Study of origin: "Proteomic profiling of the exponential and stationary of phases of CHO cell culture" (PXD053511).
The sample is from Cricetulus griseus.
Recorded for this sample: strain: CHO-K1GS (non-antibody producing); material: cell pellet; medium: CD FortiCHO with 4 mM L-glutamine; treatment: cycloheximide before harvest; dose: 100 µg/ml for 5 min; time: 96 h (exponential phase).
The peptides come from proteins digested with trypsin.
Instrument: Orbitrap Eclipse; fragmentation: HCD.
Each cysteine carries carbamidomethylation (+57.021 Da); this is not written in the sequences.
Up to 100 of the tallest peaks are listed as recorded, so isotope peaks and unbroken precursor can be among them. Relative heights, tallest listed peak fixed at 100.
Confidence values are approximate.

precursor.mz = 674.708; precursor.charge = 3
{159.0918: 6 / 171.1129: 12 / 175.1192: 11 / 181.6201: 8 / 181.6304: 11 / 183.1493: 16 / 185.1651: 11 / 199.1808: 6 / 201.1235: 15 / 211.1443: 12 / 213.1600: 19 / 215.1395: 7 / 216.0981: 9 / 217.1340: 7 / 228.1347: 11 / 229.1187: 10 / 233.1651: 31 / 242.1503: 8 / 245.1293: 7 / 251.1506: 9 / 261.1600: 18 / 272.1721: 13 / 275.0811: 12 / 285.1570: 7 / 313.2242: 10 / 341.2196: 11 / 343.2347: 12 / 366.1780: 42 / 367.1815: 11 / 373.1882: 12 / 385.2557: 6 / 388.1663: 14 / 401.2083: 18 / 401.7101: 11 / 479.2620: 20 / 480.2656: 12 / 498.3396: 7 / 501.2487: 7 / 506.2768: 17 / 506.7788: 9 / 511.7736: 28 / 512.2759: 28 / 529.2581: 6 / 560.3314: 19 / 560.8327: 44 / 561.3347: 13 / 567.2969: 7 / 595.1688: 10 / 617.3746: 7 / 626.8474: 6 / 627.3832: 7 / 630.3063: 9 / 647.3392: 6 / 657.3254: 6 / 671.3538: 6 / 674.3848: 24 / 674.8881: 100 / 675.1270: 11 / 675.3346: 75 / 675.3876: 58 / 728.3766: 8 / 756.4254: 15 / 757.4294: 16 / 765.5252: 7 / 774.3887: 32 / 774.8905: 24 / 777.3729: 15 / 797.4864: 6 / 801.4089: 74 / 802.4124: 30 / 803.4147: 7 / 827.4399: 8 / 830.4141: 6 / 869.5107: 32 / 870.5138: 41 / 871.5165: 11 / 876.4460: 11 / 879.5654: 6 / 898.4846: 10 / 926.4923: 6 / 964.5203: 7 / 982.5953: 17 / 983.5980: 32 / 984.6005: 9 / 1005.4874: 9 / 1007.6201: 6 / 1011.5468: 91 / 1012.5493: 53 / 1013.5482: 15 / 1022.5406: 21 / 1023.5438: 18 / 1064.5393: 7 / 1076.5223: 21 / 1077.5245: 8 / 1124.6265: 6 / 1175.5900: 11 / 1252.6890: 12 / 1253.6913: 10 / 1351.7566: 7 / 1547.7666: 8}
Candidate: AVNCLLVGAIPIPHCIFK
ID confidence: 99%
PTMs: only the fixed ones
Elemental formula: C93H152N24O22S2
Matched intensity: 18%
Bonds covered: 9 of 17
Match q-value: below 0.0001
Measured neutral mass: 2021.102 Da
Stretches of unproven order: A1-V2, C4-L6, P11-I12, P13-H14, C15-K18
Labelled peaks: 567.2969 y4, 801.4089 y6, 401.2083 y6 2+, 506.2768 y8 2+, 1124.6265 y9, 1252.6890 y11, 626.8474 y11 2+, 1351.7566 y12, 171.1129 b2, 285.1570 b3, 671.3538 b6, 827.4399 b8, 898.4846 b9, 228.1347 int(VGA), 242.1503 int(GAI), 341.2196 int(LVGA), 388.1663 int(NCL), 501.2487 int(NCLL), 401.7101 y6 2+ M+1, 506.7788 y8 2+ M+1, 802.4124 y6 M+1, 803.4147 y6 M+2, 1253.6913 y11 M+1